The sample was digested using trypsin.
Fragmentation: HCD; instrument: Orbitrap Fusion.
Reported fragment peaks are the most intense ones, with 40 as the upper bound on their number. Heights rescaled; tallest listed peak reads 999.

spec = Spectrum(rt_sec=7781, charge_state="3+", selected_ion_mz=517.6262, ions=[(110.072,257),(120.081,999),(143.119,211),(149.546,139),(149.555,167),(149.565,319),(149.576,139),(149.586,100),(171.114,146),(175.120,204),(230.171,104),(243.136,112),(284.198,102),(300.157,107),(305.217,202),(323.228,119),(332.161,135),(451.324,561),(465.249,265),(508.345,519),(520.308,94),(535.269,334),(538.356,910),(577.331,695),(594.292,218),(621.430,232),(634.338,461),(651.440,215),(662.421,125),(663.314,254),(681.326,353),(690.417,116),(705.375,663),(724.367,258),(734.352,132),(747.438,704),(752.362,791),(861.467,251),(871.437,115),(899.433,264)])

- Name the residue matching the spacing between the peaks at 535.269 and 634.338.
  The gap comes to 99.069. The residue that fits is valine (V), residue mass 99.068.

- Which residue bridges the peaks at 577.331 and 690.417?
  Observed difference: 113.086. Matching residue: leucine or isoleucine (L/I). Residue mass: 113.084.

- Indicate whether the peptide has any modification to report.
  Yes, it has a TMTpro tag on the N-terminus and carbamidomethylation on C11.

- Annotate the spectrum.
  * 175.120 = y(1)
* 535.269 = y(4)
* 634.338 = y(5)
* 705.375 = y(6)
* 861.467 = y(8)
* 520.308 = b(3)
* 577.331 = b(4)
* 690.417 = b(5)
* 747.438 = b(6)
* 662.421 = a(5)
* 305.217 = cleaved tag

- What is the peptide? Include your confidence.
  [TMTpro]-SAGGIGVAVSC[Carbamidomethyl]IR - 99%
Probable co-eluting peptide: [TMTpro]-C[Carbamidomethyl]ESAFLSK[TMTpro] [z=3] - y(1) 451.324, y(2) 538.356, b(2) 594.292, y(3) 651.440, b(3) 681.326, b(4) 752.362, b(5) 899.433